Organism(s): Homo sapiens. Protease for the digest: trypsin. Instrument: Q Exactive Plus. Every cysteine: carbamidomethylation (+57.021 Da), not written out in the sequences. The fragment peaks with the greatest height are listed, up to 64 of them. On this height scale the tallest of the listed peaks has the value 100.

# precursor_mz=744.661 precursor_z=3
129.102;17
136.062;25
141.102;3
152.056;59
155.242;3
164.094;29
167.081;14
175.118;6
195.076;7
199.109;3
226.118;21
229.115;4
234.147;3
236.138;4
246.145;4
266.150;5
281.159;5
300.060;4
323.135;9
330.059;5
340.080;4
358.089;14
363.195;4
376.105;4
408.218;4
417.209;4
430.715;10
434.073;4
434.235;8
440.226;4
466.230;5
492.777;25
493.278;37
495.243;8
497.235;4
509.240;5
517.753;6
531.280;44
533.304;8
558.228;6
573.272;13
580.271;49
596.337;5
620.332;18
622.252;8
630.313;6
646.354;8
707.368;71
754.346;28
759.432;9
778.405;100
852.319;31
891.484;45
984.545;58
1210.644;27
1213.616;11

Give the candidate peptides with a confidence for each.
KANNS[+79.9663]QEPS[+79.9663]PQLASSVASTR [near certain]

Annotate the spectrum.
175.118,y1
363.195,y3
417.209,y4-NH3
434.235,y4
533.304,y5
558.228,b10-H3PO4^2
620.332,y6
622.252,b11-H3PO4^2
707.368,y7
754.346,b7-H3PO4
778.405,y8
852.319,b7
891.484,y9